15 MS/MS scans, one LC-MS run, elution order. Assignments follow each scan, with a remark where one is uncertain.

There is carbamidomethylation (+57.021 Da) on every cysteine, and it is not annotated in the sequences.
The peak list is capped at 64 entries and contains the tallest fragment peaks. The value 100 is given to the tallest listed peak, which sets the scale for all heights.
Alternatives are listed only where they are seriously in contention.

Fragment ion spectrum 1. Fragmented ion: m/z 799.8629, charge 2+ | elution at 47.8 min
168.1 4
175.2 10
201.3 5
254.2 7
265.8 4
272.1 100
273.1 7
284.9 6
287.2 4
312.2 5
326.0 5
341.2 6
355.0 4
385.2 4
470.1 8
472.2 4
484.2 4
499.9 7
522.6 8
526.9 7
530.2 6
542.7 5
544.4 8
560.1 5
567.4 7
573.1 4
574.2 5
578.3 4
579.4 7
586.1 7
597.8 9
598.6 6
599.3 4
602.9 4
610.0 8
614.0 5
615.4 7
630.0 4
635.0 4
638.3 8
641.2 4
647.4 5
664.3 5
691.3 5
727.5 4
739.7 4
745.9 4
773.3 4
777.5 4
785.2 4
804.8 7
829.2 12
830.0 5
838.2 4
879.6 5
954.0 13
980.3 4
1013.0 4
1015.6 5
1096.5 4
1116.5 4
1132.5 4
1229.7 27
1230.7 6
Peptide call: PSSLTKTESNS[+79.9663]DPR
Certainty: very low, 35%
Next best: PSSLTKT[+79.9663]ESNSDPR [very low, 30%]; PSSLTKTES[+79.9663]NSDPR [very low, 20%]
Labelled peaks (best match): 175.2 is y1+ | 385.2 is b4+ | 1015.6 is y9-H3PO4+ | 1096.5 is y9-NH3+ | 1116.5 is y10-H3PO4+ | 272.1 is y2+ or b3+ | 1229.7 is y11-H3PO4+ or b12-H3PO4+

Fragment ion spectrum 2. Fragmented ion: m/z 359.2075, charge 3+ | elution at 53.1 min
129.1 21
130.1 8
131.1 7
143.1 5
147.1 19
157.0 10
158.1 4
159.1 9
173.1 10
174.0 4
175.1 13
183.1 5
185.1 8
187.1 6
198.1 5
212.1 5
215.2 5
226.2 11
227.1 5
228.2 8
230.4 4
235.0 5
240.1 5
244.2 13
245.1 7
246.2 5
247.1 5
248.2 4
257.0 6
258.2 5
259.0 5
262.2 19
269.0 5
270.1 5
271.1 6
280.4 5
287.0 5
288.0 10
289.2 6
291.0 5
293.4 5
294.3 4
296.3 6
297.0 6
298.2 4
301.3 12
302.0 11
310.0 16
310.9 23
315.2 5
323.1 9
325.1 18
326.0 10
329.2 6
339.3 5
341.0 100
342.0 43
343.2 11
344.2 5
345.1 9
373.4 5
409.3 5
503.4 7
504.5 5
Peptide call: ISSAVDKLDK
Certainty: low, 45%
Labelled peaks: 147.1 is y1+ | 262.2 is y2+ | 503.4 is y4+ | 310.0 is y5++ | 129.1 is y1-H2O+ | 244.2 is y2-H2O+ | 341.0 is b4-H2O+ | 173.1 is a2+

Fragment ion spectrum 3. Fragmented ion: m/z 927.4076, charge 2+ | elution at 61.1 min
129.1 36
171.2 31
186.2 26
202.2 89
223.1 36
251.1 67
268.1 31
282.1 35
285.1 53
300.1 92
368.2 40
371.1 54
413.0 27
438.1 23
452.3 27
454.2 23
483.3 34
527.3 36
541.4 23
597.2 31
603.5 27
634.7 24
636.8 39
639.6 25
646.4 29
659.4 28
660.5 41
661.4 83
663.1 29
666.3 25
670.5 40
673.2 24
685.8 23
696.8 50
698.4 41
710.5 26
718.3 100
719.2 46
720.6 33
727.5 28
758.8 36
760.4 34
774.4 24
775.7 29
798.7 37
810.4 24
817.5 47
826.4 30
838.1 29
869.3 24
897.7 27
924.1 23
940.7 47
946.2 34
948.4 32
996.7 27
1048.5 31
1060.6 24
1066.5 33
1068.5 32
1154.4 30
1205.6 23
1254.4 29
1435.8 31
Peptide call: NSTPSDASS[+79.9663]TKNTDHIV
Certainty: low, 40%
Next best: NSTPSDASST[+79.9663]KNTDHIV [very low, 25%]; NSTPSDAS[+79.9663]STKNTDHIV [very low, 10%]; NST[+79.9663]PSDASSTKNTDHIV [very low, 10%]
From protein: Ammonium transporter MEP2 (MEP2, P41948)
Labelled peaks (best match): 368.2 is y3+ | 483.3 is y4+ | 698.4 is y6+ | 826.4 is y7+ | 202.2 is b2+ | 673.2 is b7+ | 760.4 is b8+ | 727.5 is y14-H3PO4++ | 285.1 is b3-H2O+

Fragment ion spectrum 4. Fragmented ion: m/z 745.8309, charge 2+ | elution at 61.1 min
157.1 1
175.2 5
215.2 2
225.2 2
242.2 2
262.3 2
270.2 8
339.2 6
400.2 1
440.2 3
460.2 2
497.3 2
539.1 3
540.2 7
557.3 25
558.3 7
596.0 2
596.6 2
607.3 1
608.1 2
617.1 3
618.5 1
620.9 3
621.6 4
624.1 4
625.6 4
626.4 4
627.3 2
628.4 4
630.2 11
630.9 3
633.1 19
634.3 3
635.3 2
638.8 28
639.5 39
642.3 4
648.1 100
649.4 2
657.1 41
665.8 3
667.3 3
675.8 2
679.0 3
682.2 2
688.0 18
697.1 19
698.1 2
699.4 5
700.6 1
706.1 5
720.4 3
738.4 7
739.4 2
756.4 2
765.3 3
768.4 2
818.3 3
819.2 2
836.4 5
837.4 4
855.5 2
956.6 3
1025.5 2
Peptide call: RLS[+79.9663]TSS[+79.9663]AAPPTSR
Certainty: low, 55%
Next best: RLS[+79.9663]TS[+79.9663]SAAPPTSR [very low, 30%]
From protein: Meiotic sister-chromatid recombination protein 3 (MSC3, Q05812)
Labelled peaks (best match): 175.2 is y1+ | 460.2 is y4+ | 557.3 is y5+ | 628.4 is y6+ | 699.4 is y7+ | 270.2 is b2+ | 768.4 is y8-H3PO4+ | 855.5 is y9-H3PO4+ | 956.6 is y10-H3PO4+ | 339.2 is b3-H3PO4+ | 440.2 is b4-H3PO4+ | 765.3 is b7-H3PO4+ | 836.4 is b8-H3PO4+ | 697.1 is precursor-H3PO4++ | 558.3 is y5+ isotope | 700.6 is y7+ isotope

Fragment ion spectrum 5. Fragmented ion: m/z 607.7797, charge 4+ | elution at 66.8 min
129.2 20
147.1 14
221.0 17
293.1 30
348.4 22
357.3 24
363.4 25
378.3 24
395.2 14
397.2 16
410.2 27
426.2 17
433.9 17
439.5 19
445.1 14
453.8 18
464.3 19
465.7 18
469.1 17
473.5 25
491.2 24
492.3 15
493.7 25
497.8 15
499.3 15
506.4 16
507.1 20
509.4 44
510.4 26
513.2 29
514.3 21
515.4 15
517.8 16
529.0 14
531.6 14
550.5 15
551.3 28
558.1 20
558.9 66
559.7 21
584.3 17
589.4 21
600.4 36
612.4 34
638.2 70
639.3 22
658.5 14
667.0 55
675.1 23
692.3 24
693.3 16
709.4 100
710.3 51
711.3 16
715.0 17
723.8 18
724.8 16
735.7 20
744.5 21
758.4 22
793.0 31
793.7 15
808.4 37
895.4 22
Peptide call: RS[+79.9663]DSGVHSPITDNSSVASSTTSR
Certainty: low, 50%
Next best: RSDS[+79.9663]GVHSPITDNSSVASSTTSR [low, 40%]; RSDSGVHS[+79.9663]PITDNSSVASSTTSR [very low, 10%]
From protein: Resistance to glucose repression protein 1 (REG1, Q00816)
Labelled peaks (best match): 363.4 is y3+ | 464.3 is y4+ | 551.3 is y5+ | 638.2 is y6+ | 709.4 is y7+ | 808.4 is y8+ | 895.4 is y9+ | 410.2 is b7++ | 558.9 is b10++ | 667.0 is b12++ | 723.8 is b13++ | 584.3 is b6-H3PO4+ | 293.1 is b6-H3PO4++ | 600.4 is b11-H2O++ | 675.1 is b13-H3PO4++ | 129.2 is a1+ | 639.3 is y6+ isotope | 710.3 is y7+ isotope

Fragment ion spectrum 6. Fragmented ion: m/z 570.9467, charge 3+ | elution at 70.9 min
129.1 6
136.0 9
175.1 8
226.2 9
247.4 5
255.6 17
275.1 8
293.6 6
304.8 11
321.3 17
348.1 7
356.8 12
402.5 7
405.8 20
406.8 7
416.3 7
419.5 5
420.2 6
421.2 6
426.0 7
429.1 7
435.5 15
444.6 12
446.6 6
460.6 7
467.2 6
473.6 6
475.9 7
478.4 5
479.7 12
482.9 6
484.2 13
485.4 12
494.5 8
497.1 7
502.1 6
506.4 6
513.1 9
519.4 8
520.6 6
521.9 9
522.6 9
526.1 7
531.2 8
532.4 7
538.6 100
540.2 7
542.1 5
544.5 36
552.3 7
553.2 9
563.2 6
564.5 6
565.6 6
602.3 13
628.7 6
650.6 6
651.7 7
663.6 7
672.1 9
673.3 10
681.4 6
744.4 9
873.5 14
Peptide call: RRQS[+79.9663]MVEAAAENLR
Certainty: high, 99%
From protein: Protein IFH1 (IFH1, P39520)
Labelled peaks: 175.1 is y1+ | 531.2 is y4+ | 602.3 is y5+ | 673.3 is y6+ | 744.4 is y7+ | 873.5 is y8+ | 552.3 is y10++ | 304.8 is b4++ | 484.2 is b7++ | 255.6 is b4-H3PO4++ | 321.3 is b5-H3PO4++ | 435.5 is b7-H3PO4++ | 506.4 is b9-H3PO4++ | 663.6 is b12-H3PO4++ | 129.1 is a1+ | 538.6 is precursor-H3PO4+++

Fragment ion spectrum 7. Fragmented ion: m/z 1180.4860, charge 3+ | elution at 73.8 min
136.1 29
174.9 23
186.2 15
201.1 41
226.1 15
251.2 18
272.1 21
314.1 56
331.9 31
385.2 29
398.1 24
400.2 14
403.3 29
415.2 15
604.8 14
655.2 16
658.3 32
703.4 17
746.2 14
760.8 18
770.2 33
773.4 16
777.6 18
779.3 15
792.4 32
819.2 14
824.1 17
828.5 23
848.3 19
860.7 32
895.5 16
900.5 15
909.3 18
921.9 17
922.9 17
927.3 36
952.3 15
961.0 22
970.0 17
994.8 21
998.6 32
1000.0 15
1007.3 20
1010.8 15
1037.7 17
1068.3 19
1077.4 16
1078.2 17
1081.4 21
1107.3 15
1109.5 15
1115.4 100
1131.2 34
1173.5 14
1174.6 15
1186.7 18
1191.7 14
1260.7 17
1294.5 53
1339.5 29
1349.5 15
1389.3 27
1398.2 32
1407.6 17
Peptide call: EAMAIS[+79.9663]EHNVKDDSDLS[+79.9663]DKDNEYDEEKPR
Certainty: medium, 80%
Next best: EAMAIS[+79.9663]EHNVKDDS[+79.9663]DLSDKDNEYDEEKPR [very low, 10%]
From protein: RNA polymerase-associated protein CTR9 (CTR9, P89105)
Labelled peaks (best match): 174.9 is y1+ | 272.1 is y2+ | 400.2 is y3+ | 658.3 is y5+ | 773.4 is y6+ | 1294.5 is y10+ | 1068.3 is y17++ | 201.1 is b2+ | 331.9 is b3+ | 403.3 is b4+ | 703.4 is b12++ | 860.7 is y14-H3PO4++ | 900.5 is y14-H2O++ | 314.1 is b3-H2O+ | 655.2 is a6+ | 909.3 is y14++ or b16-H2O++ | 1010.8 is y16++ or b18-H3PO4++ | 1174.6 is precursor-H2O+++ | 136.1 is imm Y

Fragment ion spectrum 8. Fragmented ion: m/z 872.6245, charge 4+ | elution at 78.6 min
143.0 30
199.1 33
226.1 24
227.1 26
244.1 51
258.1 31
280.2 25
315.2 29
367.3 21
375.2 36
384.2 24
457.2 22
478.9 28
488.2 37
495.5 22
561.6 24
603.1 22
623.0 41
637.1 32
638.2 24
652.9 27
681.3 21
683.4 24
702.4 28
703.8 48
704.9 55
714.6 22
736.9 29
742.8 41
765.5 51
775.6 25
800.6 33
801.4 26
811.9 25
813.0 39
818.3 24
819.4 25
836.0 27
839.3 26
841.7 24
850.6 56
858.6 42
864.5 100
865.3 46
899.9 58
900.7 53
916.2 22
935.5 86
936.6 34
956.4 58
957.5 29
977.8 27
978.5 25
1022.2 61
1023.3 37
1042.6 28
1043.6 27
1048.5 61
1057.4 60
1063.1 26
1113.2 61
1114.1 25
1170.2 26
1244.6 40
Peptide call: AADQADESS[+79.9663]PLLS[+79.9663]PSNSNHPSEHPQQDLNNK
Certainty: low, 55%
Next best: AADQADES[+79.9663]SPLLS[+79.9663]PSNSNHPSEHPQQDLNNK [very low, 10%]
Labelled peaks (best match): 375.2 is y3+ | 488.2 is y4+ | 956.4 is y8+ | 478.9 is y8++ | 703.8 is y12++ | 1022.2 is y18++ | 813.0 is y21+++ | 143.0 is b2+ | 258.1 is b3+ | 457.2 is b5+ | 916.2 is b17++ | 1113.2 is y20-H3PO4++ | 957.5 is y8+ isotope

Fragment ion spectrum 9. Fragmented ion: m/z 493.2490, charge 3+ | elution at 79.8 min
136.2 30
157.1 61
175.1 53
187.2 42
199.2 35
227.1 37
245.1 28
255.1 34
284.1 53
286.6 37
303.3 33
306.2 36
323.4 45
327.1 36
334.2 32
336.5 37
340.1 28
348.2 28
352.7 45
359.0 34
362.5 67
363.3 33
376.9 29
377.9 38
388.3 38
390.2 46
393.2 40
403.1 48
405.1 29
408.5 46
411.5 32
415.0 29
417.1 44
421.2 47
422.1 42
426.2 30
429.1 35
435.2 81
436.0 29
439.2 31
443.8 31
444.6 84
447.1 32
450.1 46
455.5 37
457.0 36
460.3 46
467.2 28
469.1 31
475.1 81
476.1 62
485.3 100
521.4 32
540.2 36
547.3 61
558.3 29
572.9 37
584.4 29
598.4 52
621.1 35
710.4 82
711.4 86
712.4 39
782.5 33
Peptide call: SDNQNHALIFYR
Certainty: medium, 80%
Labelled peaks: 485.3 is y3+ | 598.4 is y4+ | 711.4 is y5+ | 782.5 is y6+ | 460.3 is y7++ | 426.2 is y10+++ | 467.2 is y3-H2O+ | 175.1 is y1+ or a2+ | 340.1 is b6-H2O++ or b6-NH3++ | 136.2 is imm Y | 712.4 is y5+ isotope

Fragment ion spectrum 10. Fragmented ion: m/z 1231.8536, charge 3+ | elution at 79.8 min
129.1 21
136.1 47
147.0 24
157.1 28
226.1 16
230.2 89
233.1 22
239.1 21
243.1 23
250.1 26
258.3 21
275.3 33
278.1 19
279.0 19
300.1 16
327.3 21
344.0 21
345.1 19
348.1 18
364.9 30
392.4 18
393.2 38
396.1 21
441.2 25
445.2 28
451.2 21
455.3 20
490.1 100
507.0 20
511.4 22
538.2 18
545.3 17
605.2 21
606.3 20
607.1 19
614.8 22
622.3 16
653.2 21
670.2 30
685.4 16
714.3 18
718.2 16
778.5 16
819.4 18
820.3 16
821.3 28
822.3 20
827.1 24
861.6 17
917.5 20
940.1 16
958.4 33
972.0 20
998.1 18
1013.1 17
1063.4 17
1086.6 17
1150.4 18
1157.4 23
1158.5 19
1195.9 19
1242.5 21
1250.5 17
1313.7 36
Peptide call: no reliable match

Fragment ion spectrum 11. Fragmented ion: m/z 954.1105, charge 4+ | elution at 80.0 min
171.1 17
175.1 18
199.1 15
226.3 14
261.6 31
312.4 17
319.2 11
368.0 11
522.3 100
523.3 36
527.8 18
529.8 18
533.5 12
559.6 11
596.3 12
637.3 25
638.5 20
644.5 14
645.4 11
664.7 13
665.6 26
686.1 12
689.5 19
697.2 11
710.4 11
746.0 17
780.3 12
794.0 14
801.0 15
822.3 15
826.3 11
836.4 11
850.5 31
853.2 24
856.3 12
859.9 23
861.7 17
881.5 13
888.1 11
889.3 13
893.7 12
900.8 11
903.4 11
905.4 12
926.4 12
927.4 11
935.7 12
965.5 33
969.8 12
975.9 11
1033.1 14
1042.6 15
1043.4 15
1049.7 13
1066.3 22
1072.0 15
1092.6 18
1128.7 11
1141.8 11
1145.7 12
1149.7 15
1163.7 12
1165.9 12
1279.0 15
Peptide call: SGS[+79.9663]TTDDDKGSDKEDVM[+15.9949]GDGS[+79.9663]NDDDEDNVDPLHR
Certainty: very low, 20%
Next best: SGSTTDDDKGS[+79.9663]DKEDVM[+15.9949]GDGS[+79.9663]NDDDEDNVDPLHR [very low, 20%]; SGSTT[+79.9663]DDDKGSDKEDVM[+15.9949]GDGS[+79.9663]NDDDEDNVDPLHR [very low, 15%]; SGST[+79.9663]TDDDKGSDKEDVM[+15.9949]GDGS[+79.9663]NDDDEDNVDPLHR [very low, 15%]
Labelled peaks (best match): 175.1 is y1+ | 522.3 is y4+ | 261.6 is y4++ | 637.3 is y5+ | 319.2 is y5++ | 850.5 is y7+ | 965.5 is y8+ | 926.4 is y17-H3PO4++ | 523.3 is y4+ isotope

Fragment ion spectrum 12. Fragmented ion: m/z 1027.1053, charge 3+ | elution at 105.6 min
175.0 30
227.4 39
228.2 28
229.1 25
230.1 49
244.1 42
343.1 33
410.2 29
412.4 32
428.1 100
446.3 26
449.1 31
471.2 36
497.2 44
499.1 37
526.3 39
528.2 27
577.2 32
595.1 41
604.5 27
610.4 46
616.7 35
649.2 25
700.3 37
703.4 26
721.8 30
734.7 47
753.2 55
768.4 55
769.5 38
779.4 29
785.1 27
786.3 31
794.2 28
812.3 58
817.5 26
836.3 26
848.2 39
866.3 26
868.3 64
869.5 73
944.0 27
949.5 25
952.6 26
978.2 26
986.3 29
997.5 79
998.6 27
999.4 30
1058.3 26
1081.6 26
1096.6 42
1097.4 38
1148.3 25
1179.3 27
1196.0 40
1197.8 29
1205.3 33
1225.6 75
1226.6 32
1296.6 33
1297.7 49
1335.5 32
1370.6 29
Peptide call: RADQGPQDEVEATQM[+15.9949]NDLTSAIS[+79.9663]PSS[+79.9663]R
Certainty: medium, 80%
Next best: RADQGPQDEVEATQM[+15.9949]NDLTSAIS[+79.9663]PS[+79.9663]SR [very low, 15%]
From protein: General amino acid permease AGP1 (AGP1, P25376)
Labelled peaks (best match): 175.0 is y1+ | 526.3 is y4+ | 228.2 is b2+ | 343.1 is b3+ | 471.2 is b4+ | 528.2 is b5+ | 753.2 is b7+ | 868.3 is b8+ | 997.5 is b9+ | 1096.6 is b10+ | 1225.6 is b11+ | 1296.6 is b12+ | 649.2 is b12++ | 1058.3 is b19++ | 244.1 is y2-H3PO4+ | 595.1 is y5-H3PO4+ | 779.4 is y7-H3PO4+ | 866.3 is y8-H3PO4+ | 1179.3 is y21-H3PO4++ | 999.4 is b18-NH3++ or b18-H2O++ | 998.6 is b9+ isotope | 1226.6 is b11+ isotope

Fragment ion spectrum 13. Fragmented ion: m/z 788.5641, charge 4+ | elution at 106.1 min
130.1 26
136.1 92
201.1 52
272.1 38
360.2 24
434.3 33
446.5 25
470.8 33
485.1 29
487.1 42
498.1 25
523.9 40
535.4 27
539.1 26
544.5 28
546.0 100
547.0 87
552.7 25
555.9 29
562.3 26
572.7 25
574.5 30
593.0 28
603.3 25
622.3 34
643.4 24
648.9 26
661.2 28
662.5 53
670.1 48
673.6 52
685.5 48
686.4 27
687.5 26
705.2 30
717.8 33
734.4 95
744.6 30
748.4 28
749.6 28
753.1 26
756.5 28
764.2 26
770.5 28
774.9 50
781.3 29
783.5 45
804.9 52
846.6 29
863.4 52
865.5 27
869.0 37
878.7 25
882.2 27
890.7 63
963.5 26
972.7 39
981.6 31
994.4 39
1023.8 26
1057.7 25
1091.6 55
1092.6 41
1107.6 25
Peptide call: no reliable match

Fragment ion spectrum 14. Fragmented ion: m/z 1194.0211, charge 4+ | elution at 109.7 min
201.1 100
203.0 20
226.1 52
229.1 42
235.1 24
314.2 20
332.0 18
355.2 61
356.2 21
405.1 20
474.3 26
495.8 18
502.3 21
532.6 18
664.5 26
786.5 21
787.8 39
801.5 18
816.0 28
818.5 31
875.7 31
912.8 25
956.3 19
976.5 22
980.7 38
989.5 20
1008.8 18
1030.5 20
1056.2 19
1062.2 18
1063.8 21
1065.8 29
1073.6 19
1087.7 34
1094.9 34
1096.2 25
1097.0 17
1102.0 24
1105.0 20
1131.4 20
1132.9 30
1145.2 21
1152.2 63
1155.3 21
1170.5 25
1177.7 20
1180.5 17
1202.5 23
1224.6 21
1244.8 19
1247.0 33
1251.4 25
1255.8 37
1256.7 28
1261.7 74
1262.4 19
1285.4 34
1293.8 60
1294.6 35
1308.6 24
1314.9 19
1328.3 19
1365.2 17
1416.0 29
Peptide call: no reliable match

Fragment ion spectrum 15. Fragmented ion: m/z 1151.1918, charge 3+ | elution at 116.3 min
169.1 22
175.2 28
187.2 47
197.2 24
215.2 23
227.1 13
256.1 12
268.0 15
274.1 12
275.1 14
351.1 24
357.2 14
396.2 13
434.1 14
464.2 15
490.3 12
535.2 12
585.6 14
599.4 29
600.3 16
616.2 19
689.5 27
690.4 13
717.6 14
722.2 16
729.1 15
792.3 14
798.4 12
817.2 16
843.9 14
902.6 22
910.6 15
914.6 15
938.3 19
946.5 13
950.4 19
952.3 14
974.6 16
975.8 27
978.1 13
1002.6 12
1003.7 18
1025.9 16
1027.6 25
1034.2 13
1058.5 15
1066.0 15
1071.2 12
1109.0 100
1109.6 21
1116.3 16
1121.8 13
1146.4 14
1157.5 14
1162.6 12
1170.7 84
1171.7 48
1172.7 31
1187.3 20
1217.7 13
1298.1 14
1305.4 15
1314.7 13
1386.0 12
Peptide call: KKGSGEDDEEETETT[+79.9663]PTS[+79.9663]TVPVATIAQETLK
Certainty: very low, 15%
Next best: KKGSGEDDEEETETT[+79.9663]PTST[+79.9663]VPVATIAQETLK [very low, 15%]; KKGSGEDDEEETET[+79.9663]T[+79.9663]PTSTVPVATIAQETLK [very low, 10%]; KKGSGEDDEEETETT[+79.9663]PT[+79.9663]STVPVATIAQETLK [very low, 10%]
Labelled peaks (best match): 490.3 is y4+ | 689.5 is y6+ | 974.6 is y9+ | 1170.7 is y11+ | 1109.0 is y30+++ | 817.2 is b8+ | 946.5 is b9+ | 1305.4 is b12+ | 1058.5 is b10-NH3+ | 690.4 is y6+ isotope | 1171.7 is y11+ isotope

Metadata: Species sampled: Saccharomyces cerevisiae. Digested with trypsin. Tandem mass spectra were obtained on Orbitrap Fusion Lumos. Expect fragment mass errors of up to 0.5 m/z.